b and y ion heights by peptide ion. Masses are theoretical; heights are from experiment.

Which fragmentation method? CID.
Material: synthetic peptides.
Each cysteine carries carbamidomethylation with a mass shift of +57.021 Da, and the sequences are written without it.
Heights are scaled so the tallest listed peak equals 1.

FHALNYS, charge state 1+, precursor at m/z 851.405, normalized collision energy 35
```
pico 285.135 intens. 0.09 <b2>
pico 356.172 intens. 0.15 <b3>
pico 469.256 intens. 0.11 <b4>
pico 567.277 intens. 0.05 <y5>
pico 583.299 intens. 0.26 <b5>
pico 704.336 intens. 0.03 <y6>
pico 746.362 intens. 1.00 <b6>
```

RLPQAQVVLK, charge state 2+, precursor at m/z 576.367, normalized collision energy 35
```
pico 260.197 intens. 0.27 <y2>
pico 270.192 intens. 0.04 <b2>
pico 347.703 intens. 0.13 <b6(2+)>
pico 359.265 intens. 0.13 <y3>
pico 397.238 intens. 0.25 <b7(2+)>
pico 441.774 intens. 0.02 <y8(2+)>
pico 446.772 intens. 0.25 <b8(2+)>
pico 458.334 intens. 0.06 <y4>
pico 495.304 intens. 0.09 <b4>
pico 503.314 intens. 0.05 <b9(2+)>
pico 566.341 intens. 0.12 <b5>
pico 586.392 intens. 0.01 <y5>
pico 657.429 intens. 0.03 <y6>
pico 694.399 intens. 0.31 <b6>
pico 793.468 intens. 0.55 <b7>
pico 882.541 intens. 0.10 <y8>
pico 892.536 intens. 1.00 <b8>
pico 995.625 intens. 0.05 <y9>
pico 1005.620 intens. 0.62 <b9>
```

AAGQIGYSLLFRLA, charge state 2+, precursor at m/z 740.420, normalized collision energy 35
```
pico 328.162 intens. 0.07 <b4>
pico 359.240 intens. 0.22 <y3>
pico 441.246 intens. 0.17 <b5>
pico 491.790 intens. 0.01 <y8(2+)>
pico 498.267 intens. 0.05 <b6>
pico 506.309 intens. 0.36 <y4>
pico 520.300 intens. 0.04 <y9(2+)>
pico 576.842 intens. 0.04 <y10(2+)>
pico 619.393 intens. 0.24 <y5>
pico 639.354 intens. 1.00 <b12(2+)>
pico 640.872 intens. 0.11 <y11(2+)>
pico 661.330 intens. 0.15 <b7>
pico 669.382 intens. 0.21 <y12(2+)>
pico 695.896 intens. 0.53 <b13(2+)>
pico 704.901 intens. 0.07 <y13(2+)>
pico 732.477 intens. 0.17 <y6>
pico 748.362 intens. 0.02 <b8>
pico 819.509 intens. 0.29 <y7>
pico 861.446 intens. 0.11 <b9>
pico 974.531 intens. 0.20 <b10>
pico 982.572 intens. 0.14 <y8>
pico 1039.594 intens. 0.61 <y9>
pico 1121.599 intens. 0.16 <b11>
pico 1152.678 intens. 0.18 <y10>
pico 1277.700 intens. 0.08 <b12>
```

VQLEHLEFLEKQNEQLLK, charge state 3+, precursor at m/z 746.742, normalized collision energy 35
```
pico 228.134 intens. 0.05 <b2>
pico 260.197 intens. 0.01 <y2>
pico 341.218 intens. 0.03 <b3>
pico 372.716 intens. 0.02 <y6(2+)>
pico 373.281 intens. 0.02 <y3>
pico 436.745 intens. 0.02 <y7(2+)>
pico 470.261 intens. 0.02 <b4>
pico 500.793 intens. 0.02 <y8(2+)>
pico 501.340 intens. 0.06 <y4>
pico 555.303 intens. 0.20 <b9(2+)>
pico 565.314 intens. 0.01 <y9(2+)>
pico 607.320 intens. 0.03 <b5>
pico 621.856 intens. 0.01 <y10(2+)>
pico 630.382 intens. 0.02 <y5>
pico 683.872 intens. 0.02 <b11(2+)>
pico 695.390 intens. 0.10 <y11(2+)>
pico 720.404 intens. 0.03 <b6>
pico 759.912 intens. 0.04 <y12(2+)>
pico 816.454 intens. 0.10 <y13(2+)>
pico 849.446 intens. 0.06 <b7>
pico 869.444 intens. 0.05 <b14(2+)>
pico 872.484 intens. 0.10 <y7>
pico 884.983 intens. 0.11 <y14(2+)>
pico 933.473 intens. 0.06 <b15(2+)>
pico 949.505 intens. 0.27 <y15(2+)>
pico 990.015 intens. 0.07 <b16(2+)>
pico 996.515 intens. 0.05 <b8>
pico 1000.579 intens. 0.03 <y8>
pico 1006.047 intens. 1.00 <y16(2+)>
pico 1046.557 intens. 0.08 <b17(2+)>
pico 1070.076 intens. 0.04 <y17(2+)>
pico 1109.599 intens. 0.06 <b9>
pico 1129.621 intens. 0.03 <y9>
pico 1238.642 intens. 0.07 <b10>
pico 1242.705 intens. 0.01 <y10>
pico 1366.737 intens. 0.02 <b11>
```